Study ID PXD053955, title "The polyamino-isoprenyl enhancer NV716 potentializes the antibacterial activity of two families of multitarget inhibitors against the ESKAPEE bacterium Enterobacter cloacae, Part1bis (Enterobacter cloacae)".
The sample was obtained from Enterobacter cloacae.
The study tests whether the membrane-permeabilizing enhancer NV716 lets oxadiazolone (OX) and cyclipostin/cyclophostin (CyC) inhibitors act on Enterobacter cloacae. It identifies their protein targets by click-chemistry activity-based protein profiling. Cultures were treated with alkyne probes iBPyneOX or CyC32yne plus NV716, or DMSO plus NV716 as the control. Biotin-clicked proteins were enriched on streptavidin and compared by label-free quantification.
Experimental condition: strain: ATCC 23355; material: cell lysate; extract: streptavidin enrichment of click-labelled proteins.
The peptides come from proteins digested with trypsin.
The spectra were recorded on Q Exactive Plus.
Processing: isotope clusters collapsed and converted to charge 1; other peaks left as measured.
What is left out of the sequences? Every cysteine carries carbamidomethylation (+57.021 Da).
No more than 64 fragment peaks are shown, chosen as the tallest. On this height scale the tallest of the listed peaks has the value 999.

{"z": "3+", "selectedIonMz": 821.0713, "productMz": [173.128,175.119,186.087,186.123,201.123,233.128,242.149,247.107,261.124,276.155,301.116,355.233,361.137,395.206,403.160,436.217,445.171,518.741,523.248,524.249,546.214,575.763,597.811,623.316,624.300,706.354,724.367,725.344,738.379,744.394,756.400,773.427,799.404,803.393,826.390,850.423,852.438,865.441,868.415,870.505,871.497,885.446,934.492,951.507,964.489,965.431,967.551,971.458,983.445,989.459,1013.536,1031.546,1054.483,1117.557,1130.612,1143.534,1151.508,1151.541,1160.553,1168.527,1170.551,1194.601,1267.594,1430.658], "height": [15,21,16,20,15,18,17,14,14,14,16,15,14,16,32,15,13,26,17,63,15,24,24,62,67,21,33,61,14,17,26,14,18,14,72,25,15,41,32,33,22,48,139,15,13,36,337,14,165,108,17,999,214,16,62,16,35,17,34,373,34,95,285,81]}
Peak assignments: 276.16 -> y2 +EK, 934.49 -> y8, 1031.55 -> y9 +P, 1194.60 -> y10 +Y, 597.81 -> y10²⁺, 201.12 -> b2 +SL, 395.21 -> b4 +GH, 524.25 -> b5 +E, 623.32 -> b6 +V, 724.37 -> b7 +T, 868.42 -> b9 +GS, 983.45 -> b10 +D, 1054.48 -> b11 +A, 1168.53 -> b12 +N, 1267.59 -> b13 +V, 1430.66 -> b14 +Y, 967.55 -> y9-CH4SO, 1013.54 -> y9-H2O, 1130.61 -> y10-CH4SO, 706.35 -> b7-H2O, 965.43 -> b10-H2O, 518.74 -> b11-H2O²⁺, 1151.51 -> b12-NH3, 575.76 -> b12-H2O²⁺, 173.13 -> a2, 186.09 -> internal-AN, 233.13 -> internal-YP-CO, 261.12 -> internal-YP, 301.12 -> internal-DAN, 361.14 -> internal-TGSD
Proposed peptide: SLGHEVTGSDANVYPPM[Oxidation]STLLEK
P(correct): 0.99
PTMs: oxidation on M17; Mass error: +3.2 ppm; Neutral mass: 2460.192 Da; Order not fixed by the main ion series: S1-L2, G3-H4, G8-S9, P16-L21, E22-K23